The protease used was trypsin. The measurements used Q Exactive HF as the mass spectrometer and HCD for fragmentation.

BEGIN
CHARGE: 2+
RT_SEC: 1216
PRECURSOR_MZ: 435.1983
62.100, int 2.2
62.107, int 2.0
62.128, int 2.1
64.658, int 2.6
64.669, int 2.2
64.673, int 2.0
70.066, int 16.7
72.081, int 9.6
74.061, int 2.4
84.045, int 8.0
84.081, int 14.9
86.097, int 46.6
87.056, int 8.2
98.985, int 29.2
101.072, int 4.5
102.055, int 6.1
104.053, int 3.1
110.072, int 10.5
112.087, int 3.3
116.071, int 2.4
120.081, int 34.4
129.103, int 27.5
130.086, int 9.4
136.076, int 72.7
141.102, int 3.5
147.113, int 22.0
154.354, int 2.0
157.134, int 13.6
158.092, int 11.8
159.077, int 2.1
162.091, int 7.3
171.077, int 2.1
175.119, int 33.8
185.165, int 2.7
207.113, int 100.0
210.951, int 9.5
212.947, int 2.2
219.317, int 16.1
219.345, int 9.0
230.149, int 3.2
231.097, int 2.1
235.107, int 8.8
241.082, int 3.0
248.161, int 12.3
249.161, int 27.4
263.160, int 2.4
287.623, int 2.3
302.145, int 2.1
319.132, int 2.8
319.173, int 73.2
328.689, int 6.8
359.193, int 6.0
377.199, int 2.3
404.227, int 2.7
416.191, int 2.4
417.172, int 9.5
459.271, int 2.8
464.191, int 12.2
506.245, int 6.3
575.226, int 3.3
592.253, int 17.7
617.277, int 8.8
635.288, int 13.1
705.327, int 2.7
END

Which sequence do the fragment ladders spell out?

Precursor record: m/z 435.1983 | charge 2+ | neutral mass 868.382 Da.

y series, read from the C-terminus, starting from water plus a proton (19.018):
y1 147.113: +128.095 = K
y2 248.161: +101.048 = T
y3 377.199: +129.038 = E
y4 506.245: +129.046 = E
y5 635.288: +129.043 = E
Subtract the last y ion from the whole peptide (MH+): 234.10 = a gap (could be A + Y, or F + S, or H + P, in either order)

Putting the steps together: (234.10 Da)EEETK. This is not a full sequence.

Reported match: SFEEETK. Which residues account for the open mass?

234.10 = SF (calculated 234.100)
The peptide's calculated mass is 868.381 Da.

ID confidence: 0.99
Fragment matches: {"74.061": "T immonium", "84.045": "E-H2O immonium", "84.081": "K-NH3 immonium", "102.055": "E immonium", "120.081": "F immonium", "129.103": "y1-H2O+", "130.086": "y1-NH3+", "147.113": "y1+", "207.113": "a2+", "230.149": "y2-H2O+", "235.107": "b2+", "248.161": "y2+", "359.193": "y3-H2O+", "377.199": "y3+", "506.245": "y4+", "617.277": "y5-H2O+", "635.288": "y5+"}